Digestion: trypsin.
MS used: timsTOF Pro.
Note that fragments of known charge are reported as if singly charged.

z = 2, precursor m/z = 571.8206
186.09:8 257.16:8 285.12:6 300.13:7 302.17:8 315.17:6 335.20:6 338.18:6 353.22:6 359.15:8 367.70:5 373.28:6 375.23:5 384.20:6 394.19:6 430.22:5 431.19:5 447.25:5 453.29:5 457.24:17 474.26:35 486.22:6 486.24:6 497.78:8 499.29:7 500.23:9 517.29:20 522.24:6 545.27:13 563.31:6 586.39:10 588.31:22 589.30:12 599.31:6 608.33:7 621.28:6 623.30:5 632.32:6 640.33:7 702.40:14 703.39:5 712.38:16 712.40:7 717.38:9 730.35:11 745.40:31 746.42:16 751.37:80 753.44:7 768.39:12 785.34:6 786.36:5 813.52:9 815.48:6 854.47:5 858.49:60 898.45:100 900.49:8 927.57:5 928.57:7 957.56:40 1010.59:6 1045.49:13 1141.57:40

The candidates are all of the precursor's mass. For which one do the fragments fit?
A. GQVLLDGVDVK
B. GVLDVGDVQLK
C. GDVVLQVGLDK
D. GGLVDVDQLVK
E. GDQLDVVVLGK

Candidate A: GQVLLDGVDVK. b and y ions with a match: 6 for A, 0 for B, 0 for C, 0 for D and 0 for E.

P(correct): 99%
Peak labels:
y5 517.29
y6 632.32
y7 745.40
y8 858.49
y9 957.56
b2 186.09
y5-H2O 499.29
a3 257.16
precursor-NH3(2+) 563.31